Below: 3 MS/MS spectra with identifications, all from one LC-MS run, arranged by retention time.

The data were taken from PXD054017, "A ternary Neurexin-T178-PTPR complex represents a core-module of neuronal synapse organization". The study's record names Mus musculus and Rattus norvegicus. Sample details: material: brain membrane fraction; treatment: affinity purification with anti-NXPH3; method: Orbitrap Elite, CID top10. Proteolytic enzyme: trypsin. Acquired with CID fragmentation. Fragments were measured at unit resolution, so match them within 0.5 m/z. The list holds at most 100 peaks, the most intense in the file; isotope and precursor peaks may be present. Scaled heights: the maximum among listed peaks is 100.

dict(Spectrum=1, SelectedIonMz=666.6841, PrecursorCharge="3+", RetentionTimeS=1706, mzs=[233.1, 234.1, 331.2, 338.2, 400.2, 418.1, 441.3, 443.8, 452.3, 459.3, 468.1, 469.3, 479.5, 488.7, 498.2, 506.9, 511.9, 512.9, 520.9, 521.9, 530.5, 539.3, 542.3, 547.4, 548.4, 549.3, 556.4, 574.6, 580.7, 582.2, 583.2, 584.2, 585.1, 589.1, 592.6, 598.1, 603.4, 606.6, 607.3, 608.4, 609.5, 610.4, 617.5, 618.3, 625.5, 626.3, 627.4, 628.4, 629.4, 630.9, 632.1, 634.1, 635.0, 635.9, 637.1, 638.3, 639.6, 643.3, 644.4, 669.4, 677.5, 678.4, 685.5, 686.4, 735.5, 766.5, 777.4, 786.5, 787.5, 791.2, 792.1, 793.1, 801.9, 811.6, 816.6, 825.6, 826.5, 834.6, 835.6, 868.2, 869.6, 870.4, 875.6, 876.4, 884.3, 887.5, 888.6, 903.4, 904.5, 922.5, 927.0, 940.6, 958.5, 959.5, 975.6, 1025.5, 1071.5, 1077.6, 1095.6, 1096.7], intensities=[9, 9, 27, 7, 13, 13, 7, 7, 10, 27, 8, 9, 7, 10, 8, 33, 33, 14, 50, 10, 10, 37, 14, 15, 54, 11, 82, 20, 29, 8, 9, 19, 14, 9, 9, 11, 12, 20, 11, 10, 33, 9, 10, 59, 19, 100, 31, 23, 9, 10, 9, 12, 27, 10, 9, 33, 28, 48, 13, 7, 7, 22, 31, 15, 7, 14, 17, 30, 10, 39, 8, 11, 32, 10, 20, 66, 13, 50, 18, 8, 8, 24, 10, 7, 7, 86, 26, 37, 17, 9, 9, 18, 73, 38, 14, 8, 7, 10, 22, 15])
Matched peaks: 234.1 is y2 | 331.2 is y3 | 628.4 is y6 | 685.5 is y7 | 786.5 is y8 | 887.5 is y9 | 958.5 is y10 | 1095.6 is y11 | 548.4 is y11^2 | 678.4 is y13^2 | 441.3 is b4 | 643.3 is b6 | 903.4 is b8 | 520.9 is b9^2 | 556.4 is b10^2 | 791.2 is b15^2 | 834.6 is b16^2 | 927.0 is b18^2 | 618.3 is b18^3 | 400.2 is y4-H2O | 669.4 is y13-H2O^2 | 626.3 is b6-NH3 | 511.9 is b9-H2O^2 | 547.4 is b10-H2O^2 | 627.4 is b6-NH3 13C | 629.4 is y6 13C | 644.4 is b6 13C | 686.4 is y7 13C | 787.5 is y8 13C | 888.6 is y9 13C | 904.5 is b8 13C | 959.5 is y10 13C | 1096.7 is y11 13C
Ranked matches:
  VKGRSDPYHATTGPLSPSK: 0.99

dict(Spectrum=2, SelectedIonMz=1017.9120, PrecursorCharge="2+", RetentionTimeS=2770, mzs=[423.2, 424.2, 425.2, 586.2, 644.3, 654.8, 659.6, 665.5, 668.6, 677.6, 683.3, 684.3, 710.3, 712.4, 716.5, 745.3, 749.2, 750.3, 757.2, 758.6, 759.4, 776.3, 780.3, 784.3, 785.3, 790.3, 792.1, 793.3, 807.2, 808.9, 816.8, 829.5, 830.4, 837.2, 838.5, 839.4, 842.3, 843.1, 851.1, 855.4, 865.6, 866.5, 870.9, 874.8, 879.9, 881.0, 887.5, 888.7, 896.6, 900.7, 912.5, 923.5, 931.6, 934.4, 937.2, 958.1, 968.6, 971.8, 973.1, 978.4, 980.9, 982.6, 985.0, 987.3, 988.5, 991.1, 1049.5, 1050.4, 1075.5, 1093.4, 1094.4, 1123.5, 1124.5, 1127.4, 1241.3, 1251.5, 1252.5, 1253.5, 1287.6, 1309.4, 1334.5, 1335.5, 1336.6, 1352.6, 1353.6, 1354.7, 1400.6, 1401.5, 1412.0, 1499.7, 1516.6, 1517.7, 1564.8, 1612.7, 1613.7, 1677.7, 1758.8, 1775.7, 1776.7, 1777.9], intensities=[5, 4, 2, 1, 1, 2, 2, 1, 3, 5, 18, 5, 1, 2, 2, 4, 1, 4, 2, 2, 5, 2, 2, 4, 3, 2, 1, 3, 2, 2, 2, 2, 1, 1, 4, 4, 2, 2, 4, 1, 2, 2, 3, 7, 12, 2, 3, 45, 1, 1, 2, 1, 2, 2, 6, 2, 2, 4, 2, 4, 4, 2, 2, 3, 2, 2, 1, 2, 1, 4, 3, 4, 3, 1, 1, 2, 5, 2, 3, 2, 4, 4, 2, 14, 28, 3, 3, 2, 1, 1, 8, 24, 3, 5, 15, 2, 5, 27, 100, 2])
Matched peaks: 423.2 is y4 | 683.3 is y6 | 784.3 is y7 | 1123.5 is y10 | 1400.6 is y12 | 912.5 is b7 | 1251.5 is b10 | 1352.6 is b11 | 1612.7 is b13 | 1334.5 is b11-H2O | 1335.5 is b11-NH3 | 888.7 is y15^2 or b14^2 | 1775.7 is y15 or b14 | 684.3 is y6 13C | 785.3 is y7 13C | 1336.6 is b11-NH3 13C | 1401.5 is y12 13C
Ranked matches:
  VC(+57.02)PDYNYHSDTPYYPSG: 0.99

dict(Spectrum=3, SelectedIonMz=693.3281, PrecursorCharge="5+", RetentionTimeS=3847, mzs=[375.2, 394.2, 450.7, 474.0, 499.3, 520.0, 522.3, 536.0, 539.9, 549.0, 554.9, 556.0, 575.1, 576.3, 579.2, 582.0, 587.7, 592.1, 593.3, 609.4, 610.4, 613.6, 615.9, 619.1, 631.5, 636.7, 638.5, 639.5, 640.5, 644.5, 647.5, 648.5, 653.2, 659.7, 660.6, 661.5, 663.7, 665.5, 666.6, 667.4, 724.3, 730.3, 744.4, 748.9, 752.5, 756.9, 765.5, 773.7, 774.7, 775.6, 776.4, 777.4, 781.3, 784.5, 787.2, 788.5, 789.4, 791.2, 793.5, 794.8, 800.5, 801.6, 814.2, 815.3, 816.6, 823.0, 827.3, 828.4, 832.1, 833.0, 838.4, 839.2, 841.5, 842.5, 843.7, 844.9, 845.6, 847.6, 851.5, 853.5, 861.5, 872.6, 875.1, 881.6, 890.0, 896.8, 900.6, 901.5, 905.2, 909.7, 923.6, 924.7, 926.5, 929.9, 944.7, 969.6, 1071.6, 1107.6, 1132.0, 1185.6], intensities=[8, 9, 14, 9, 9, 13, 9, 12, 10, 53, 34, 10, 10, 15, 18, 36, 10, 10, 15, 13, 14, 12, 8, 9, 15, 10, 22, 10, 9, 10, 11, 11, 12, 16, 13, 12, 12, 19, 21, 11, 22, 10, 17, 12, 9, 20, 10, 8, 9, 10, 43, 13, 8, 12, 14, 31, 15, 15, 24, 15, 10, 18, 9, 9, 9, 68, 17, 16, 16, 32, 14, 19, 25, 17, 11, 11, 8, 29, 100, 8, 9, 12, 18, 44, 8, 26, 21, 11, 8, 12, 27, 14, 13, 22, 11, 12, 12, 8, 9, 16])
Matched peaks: 576.3 is y5 | 776.4 is y7 | 923.6 is y8 | 851.5 is y15^2 | 944.7 is y17^2 | 900.6 is b7 | 788.5 is b13^2 | 881.6 is b15^2 | 777.4 is y7 13C | 901.5 is b7 13C | 924.7 is y8 13C
Ranked matches:
  HHIHYVIPYDGDQSVVDASENYFVTDNVTK: 0.99